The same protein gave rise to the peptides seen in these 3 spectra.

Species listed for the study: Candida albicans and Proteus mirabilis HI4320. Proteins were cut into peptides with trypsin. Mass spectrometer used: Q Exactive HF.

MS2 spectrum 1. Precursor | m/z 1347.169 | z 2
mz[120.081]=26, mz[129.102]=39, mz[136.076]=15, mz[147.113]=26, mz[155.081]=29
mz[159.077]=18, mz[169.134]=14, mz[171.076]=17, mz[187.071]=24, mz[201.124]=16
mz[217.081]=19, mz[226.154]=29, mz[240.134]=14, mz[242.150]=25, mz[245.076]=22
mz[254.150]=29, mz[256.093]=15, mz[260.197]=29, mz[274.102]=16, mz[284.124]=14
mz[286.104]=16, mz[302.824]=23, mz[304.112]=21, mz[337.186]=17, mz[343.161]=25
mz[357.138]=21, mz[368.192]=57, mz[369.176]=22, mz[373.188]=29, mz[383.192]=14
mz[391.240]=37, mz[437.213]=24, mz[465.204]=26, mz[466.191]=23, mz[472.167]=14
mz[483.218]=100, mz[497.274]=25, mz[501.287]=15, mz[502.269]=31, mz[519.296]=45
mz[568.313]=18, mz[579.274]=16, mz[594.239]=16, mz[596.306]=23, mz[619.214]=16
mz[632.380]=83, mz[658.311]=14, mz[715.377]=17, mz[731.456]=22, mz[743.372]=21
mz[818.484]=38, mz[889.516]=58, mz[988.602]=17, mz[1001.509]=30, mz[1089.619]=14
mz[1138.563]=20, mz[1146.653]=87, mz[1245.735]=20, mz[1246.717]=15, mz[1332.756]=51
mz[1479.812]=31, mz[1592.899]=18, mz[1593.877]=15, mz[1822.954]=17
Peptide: DASTDEPGVNDLFSVGTVASVLQMLK - high, 99%
Matched peaks:
mz[120.081]=26 Imm-F, mz[129.102]=39 y1-H2O, mz[136.076]=15 n/a, mz[147.113]=26 y1, mz[155.081]=29 internal-PG
mz[159.077]=18 a2, mz[169.134]=14 n/a, mz[171.076]=17 n/a, mz[187.071]=24 b2, mz[201.124]=16 internal-TV
mz[217.081]=19 internal-TD, mz[226.154]=29 n/a, mz[240.134]=14 n/a, mz[242.150]=25 internal-LQ, mz[245.076]=22 internal-DE
mz[254.150]=29 internal-PGV, mz[256.093]=15 b3-H2O, mz[260.197]=29 y2, mz[274.102]=16 b3, mz[284.124]=14 internal-EPG
mz[286.104]=16 internal-STD-H2O, mz[302.824]=23 n/a, mz[304.112]=21 internal-STD, mz[337.186]=17 n/a, mz[343.161]=25 internal-NDL
mz[357.138]=21 b4-H2O, mz[368.192]=57 internal-PGVN, mz[369.176]=22 n/a, mz[373.188]=29 internal-LQM, mz[383.192]=14 internal-EPGV
mz[391.240]=37 y3, mz[437.213]=24 n/a, mz[465.204]=26 n/a, mz[466.191]=23 n/a, mz[472.167]=14 b5-H2O
mz[483.218]=100 internal-PGVND, mz[497.274]=25 n/a, mz[501.287]=15 y4-H2O, mz[502.269]=31 y4-NH3, mz[519.296]=45 y4
mz[568.313]=18 n/a, mz[579.274]=16 n/a, mz[594.239]=16 n/a, mz[596.306]=23 internal-PGVNDL, mz[619.214]=16 b6
mz[632.380]=83 y5, mz[658.311]=14 n/a, mz[715.377]=17 n/a, mz[731.456]=22 y6, mz[743.372]=21 n/a
mz[818.484]=38 y7, mz[889.516]=58 y8, mz[988.602]=17 y9, mz[1001.509]=30 n/a, mz[1089.619]=14 y10
mz[1138.563]=20 n/a, mz[1146.653]=87 y11, mz[1245.735]=20 y12, mz[1246.717]=15 n/a, mz[1332.756]=51 y13
mz[1479.812]=31 y14, mz[1592.899]=18 y15, mz[1593.877]=15 n/a, mz[1822.954]=17 n/a

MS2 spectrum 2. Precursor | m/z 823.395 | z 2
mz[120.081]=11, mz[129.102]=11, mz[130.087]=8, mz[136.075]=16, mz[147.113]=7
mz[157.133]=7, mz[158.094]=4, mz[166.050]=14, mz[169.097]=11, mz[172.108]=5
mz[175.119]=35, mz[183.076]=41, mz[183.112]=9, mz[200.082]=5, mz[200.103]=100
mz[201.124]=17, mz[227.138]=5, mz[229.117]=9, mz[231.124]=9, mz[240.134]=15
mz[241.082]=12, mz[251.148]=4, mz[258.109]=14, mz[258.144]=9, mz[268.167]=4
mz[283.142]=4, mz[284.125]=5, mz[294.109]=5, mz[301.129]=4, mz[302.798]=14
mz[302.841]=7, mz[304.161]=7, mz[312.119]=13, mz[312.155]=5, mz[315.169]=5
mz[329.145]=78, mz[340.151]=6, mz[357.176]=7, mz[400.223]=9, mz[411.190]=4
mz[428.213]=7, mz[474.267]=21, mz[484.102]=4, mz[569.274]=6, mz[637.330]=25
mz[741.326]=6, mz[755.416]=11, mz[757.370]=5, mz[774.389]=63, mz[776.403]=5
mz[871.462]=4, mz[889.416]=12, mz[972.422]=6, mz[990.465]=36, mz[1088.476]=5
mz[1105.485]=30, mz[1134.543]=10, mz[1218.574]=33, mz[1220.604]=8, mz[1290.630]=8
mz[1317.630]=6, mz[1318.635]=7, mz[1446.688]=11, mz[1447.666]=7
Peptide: AQEVLDTDHYGLER - high, 99%
Matched peaks:
mz[120.081]=11 n/a, mz[129.102]=11 n/a, mz[130.087]=8 n/a, mz[136.075]=16 Imm-Y, mz[147.113]=7 n/a
mz[157.133]=7 n/a, mz[158.094]=4 y1-NH3, mz[166.050]=14 n/a, mz[169.097]=11 n/a, mz[172.108]=5 a2
mz[175.119]=35 y1, mz[183.076]=41 b2-NH3, mz[183.112]=9 n/a, mz[200.082]=5 n/a, mz[200.103]=100 b2
mz[201.124]=17 internal-EV-CO, mz[227.138]=5 n/a, mz[229.117]=9 internal-EV, mz[231.124]=9 n/a, mz[240.134]=15 n/a
mz[241.082]=12 n/a, mz[251.148]=4 n/a, mz[258.109]=14 internal-QE, mz[258.144]=9 n/a, mz[268.167]=4 n/a
mz[283.142]=4 n/a, mz[284.125]=5 n/a, mz[294.109]=5 n/a, mz[301.129]=4 internal-HY, mz[302.798]=14 n/a
mz[302.841]=7 n/a, mz[304.161]=7 y2, mz[312.119]=13 b3-NH3, mz[312.155]=5 n/a, mz[315.169]=5 n/a
mz[329.145]=78 b3, mz[340.151]=6 n/a, mz[357.176]=7 internal-QEV, mz[400.223]=9 y3-NH3, mz[411.190]=4 b4-NH3
mz[428.213]=7 b4, mz[474.267]=21 y4, mz[484.102]=4 n/a, mz[569.274]=6 n/a, mz[637.330]=25 y5
mz[741.326]=6 n/a, mz[755.416]=11 n/a, mz[757.370]=5 b7, mz[774.389]=63 y6, mz[776.403]=5 n/a
mz[871.462]=4 n/a, mz[889.416]=12 y7, mz[972.422]=6 n/a, mz[990.465]=36 y8, mz[1088.476]=5 n/a
mz[1105.485]=30 y9, mz[1134.543]=10 n/a, mz[1218.574]=33 y10, mz[1220.604]=8 n/a, mz[1290.630]=8 n/a
mz[1317.630]=6 n/a, mz[1318.635]=7 n/a, mz[1446.688]=11 y12, mz[1447.666]=7 n/a

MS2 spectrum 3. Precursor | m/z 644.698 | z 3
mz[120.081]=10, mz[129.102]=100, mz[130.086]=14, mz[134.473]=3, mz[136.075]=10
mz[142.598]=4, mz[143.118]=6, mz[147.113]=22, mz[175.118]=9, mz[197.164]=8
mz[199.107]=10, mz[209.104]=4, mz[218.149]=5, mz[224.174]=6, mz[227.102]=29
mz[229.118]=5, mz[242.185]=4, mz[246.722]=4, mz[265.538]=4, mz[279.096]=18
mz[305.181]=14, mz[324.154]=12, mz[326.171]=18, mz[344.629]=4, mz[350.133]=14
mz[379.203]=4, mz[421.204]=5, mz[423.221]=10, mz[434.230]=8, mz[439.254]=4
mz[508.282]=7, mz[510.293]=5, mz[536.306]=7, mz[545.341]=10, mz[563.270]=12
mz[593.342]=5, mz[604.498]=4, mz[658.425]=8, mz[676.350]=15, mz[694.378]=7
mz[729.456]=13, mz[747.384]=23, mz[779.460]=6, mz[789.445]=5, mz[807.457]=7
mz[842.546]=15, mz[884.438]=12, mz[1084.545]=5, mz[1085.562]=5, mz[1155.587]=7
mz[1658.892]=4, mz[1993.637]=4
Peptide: KIPPEVLASLHAIEESAK - high, 99%
Matched peaks:
mz[120.081]=10 n/a, mz[129.102]=100 y1-H2O, mz[130.086]=14 y1-NH3, mz[134.473]=3 n/a, mz[136.075]=10 n/a
mz[142.598]=4 n/a, mz[143.118]=6 n/a, mz[147.113]=22 y1, mz[175.118]=9 n/a, mz[197.164]=8 n/a
mz[199.107]=10 n/a, mz[209.104]=4 y4-NH3 2+, mz[218.149]=5 y2, mz[224.174]=6 b2-H2O, mz[227.102]=29 n/a
mz[229.118]=5 n/a, mz[242.185]=4 b2, mz[246.722]=4 n/a, mz[265.538]=4 n/a, mz[279.096]=18 n/a
mz[305.181]=14 y3, mz[324.154]=12 internal-PPE, mz[326.171]=18 internal-PEV, mz[344.629]=4 n/a, mz[350.133]=14 n/a
mz[379.203]=4 n/a, mz[421.204]=5 n/a, mz[423.221]=10 internal-PPEV, mz[434.230]=8 y4, mz[439.254]=4 internal-PEVL
mz[508.282]=7 n/a, mz[510.293]=5 internal-PEVLA, mz[536.306]=7 internal-PPEVL, mz[545.341]=10 n/a, mz[563.270]=12 y5
mz[593.342]=5 b11 2+, mz[604.498]=4 n/a, mz[658.425]=8 n/a, mz[676.350]=15 y6, mz[694.378]=7 n/a
mz[729.456]=13 n/a, mz[747.384]=23 y7, mz[779.460]=6 n/a, mz[789.445]=5 n/a, mz[807.457]=7 n/a
mz[842.546]=15 n/a, mz[884.438]=12 y8, mz[1084.545]=5 y10, mz[1085.562]=5 n/a, mz[1155.587]=7 y11
mz[1658.892]=4 n/a, mz[1993.637]=4 n/a

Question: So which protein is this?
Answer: Lon protease (lon, B4EU55, Proteus mirabilis).

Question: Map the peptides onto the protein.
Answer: DASTDEPGVNDLFSVGTVASVLQMLK (57-82), KIPPEVLASLHAIEESAK (147-164), AQEVLDTDHYGLER (316-329).

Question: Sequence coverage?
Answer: 58 of 784 residues covered (7%).